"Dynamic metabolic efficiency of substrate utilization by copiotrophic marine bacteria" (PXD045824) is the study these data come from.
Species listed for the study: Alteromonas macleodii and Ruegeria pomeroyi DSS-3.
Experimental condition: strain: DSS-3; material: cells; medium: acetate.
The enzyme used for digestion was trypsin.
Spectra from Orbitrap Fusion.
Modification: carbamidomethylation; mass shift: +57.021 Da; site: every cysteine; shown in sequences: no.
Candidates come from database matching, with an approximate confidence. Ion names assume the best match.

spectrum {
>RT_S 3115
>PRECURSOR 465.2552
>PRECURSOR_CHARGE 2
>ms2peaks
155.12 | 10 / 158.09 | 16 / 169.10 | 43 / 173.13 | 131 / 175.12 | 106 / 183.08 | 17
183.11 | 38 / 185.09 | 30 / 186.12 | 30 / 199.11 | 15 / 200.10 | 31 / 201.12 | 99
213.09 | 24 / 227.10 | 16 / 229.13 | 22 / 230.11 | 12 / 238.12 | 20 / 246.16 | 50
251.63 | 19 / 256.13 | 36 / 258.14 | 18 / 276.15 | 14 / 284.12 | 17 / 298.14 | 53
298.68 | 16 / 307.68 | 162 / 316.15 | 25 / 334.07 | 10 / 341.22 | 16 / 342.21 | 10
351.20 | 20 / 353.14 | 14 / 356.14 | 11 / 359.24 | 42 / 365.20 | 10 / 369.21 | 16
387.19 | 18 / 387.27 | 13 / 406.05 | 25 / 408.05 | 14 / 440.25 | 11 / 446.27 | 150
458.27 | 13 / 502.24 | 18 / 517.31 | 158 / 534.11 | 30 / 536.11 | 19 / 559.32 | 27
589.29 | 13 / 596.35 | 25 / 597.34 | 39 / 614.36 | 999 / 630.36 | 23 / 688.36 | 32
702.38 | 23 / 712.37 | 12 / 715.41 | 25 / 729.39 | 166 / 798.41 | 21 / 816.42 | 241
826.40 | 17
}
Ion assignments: y(1) +R = 175.12; y(2) +A = 246.16; y(3) +I = 359.24; y(4) +S = 446.27; y(5) +A = 517.31; y(6) +P = 614.36; y(6)++ = 307.68; y(7) +D = 729.39; y(7)++ = 365.20; y(8) +S = 816.42; b(2) +IS = 201.12; b(3) +D = 316.15; y(1)-NH3 = 158.09; y(2)-NH3 = 229.13; y(3)-NH3 = 342.21; y(6)-H2O = 596.35; y(6)-NH3 = 597.34; y(6)-H2O++ = 298.68; y(7)-NH3 = 712.37; y(8)-H2O = 798.41; b(2)-H2O = 183.11; b(3)-H2O = 298.14; a(2) = 173.13; internal PA = 169.10; internal DP-CO = 185.09; internal DP = 213.09; internal PAS-H2O = 238.12; internal PAS = 256.13; internal DPA = 284.12; internal PASI = 369.21; internal PASIA = 440.25
Call: ISDPASIAR
Confidence in the match: 0.99
Modified residues: none
Formula: C39H68N12O14
Theoretical neutral mass: 928.4978 Da
Mass error: -2.1 ppm
Explained intensity: 83%
Bond coverage: 8 of 8
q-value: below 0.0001
Measured neutral mass: 928.496 Da